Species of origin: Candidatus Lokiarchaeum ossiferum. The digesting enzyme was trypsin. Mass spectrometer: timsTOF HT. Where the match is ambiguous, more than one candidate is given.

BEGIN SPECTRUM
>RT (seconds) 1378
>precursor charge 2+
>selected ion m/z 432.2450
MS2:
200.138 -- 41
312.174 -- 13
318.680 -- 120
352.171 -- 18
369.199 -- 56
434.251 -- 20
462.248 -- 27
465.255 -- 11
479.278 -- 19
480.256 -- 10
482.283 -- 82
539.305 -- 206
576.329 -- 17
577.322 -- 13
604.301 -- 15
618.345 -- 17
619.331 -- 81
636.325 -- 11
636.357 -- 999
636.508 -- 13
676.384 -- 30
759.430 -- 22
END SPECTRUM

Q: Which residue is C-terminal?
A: R, arginine.

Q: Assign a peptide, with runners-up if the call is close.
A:
* NIPGIGHR - 99%

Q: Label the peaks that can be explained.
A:
y6 636.357
y5 539.305
y6²⁺ 318.680
y4 482.283
y6-NH3 619.331
y3 369.199
a2 200.138
internal-PGIGH 462.248
y3-NH3 352.171
y2 312.174
y4-NH3 465.255